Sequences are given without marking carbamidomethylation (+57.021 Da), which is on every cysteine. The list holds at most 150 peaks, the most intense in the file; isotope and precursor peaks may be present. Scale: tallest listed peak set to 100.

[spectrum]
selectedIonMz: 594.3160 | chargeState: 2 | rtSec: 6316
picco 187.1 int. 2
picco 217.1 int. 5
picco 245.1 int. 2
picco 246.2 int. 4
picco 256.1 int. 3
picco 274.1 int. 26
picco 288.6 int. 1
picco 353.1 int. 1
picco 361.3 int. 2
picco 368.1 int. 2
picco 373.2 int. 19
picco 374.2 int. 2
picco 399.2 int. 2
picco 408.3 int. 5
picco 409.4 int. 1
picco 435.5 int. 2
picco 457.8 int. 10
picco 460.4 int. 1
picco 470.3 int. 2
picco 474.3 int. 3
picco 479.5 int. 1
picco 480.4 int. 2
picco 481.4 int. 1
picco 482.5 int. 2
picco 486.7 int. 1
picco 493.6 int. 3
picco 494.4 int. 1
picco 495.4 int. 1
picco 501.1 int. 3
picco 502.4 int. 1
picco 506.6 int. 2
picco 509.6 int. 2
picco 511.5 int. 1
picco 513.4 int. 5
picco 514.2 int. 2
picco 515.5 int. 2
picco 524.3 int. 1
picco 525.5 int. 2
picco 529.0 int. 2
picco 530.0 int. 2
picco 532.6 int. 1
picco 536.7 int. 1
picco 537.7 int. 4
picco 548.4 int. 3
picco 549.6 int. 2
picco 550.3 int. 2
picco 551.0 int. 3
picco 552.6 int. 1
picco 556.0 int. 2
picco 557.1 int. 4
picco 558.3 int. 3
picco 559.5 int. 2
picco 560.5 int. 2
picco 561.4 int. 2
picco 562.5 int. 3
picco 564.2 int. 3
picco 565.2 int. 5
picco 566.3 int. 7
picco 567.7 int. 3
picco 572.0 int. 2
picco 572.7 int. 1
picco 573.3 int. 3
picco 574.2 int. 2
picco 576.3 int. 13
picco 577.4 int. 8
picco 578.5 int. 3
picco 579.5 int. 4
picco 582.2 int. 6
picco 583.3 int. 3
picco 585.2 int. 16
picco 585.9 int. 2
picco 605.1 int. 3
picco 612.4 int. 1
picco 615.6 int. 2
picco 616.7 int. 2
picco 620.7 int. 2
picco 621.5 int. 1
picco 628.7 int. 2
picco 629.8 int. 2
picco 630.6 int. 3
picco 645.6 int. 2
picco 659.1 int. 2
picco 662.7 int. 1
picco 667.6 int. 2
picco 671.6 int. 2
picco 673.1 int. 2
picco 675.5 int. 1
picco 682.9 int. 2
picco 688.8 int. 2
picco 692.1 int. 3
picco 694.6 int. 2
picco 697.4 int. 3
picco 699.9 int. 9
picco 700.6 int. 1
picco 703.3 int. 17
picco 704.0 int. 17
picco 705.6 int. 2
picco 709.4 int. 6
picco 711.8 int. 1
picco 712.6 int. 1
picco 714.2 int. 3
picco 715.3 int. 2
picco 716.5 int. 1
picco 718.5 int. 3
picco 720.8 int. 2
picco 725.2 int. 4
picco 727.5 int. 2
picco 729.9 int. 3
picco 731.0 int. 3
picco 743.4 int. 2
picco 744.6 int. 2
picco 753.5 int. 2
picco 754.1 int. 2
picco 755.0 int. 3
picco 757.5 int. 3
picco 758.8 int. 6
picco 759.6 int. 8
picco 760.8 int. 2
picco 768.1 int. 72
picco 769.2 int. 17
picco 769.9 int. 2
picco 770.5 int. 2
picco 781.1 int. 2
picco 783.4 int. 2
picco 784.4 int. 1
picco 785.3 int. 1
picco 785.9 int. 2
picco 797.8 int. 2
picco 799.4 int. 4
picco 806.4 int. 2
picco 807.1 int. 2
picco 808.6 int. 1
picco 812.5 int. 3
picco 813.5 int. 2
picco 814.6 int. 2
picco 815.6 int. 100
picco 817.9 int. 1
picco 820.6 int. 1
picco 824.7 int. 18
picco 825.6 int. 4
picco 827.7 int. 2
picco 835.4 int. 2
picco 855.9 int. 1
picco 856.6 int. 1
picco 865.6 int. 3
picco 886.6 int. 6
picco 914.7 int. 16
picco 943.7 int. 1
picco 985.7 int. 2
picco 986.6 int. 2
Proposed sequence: SWVPLMIEGR
Conf.: near certain
Chemical formula: C54H86N14O14S; Error: +0.5 ppm; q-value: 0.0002; Organism: Staphylococcus aureus; Precursor neutral mass: 1186.617 Da; Stretches of unproven order: S1-W2, L5-M6, I7-R10
Ion assignments: 815.6 -> y7; 274.1 -> b2; 373.2 -> b3; 585.2 -> parent-H2O++; 914.7 -> y8; 457.8 -> y8++; 246.2 -> a2; 256.1 -> b2-H2O; 474.3 -> y4; 718.5 -> y6; 374.2 -> b3 13C

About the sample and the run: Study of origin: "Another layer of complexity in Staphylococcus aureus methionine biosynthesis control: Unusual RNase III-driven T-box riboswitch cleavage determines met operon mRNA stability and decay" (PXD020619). Sampled organism(s): Staphylococcus aureus subsp. aureus str. Newman. The sample was digested using trypsin. Fragmentation | CID. Fragment m/z values are accurate only to about 0.5.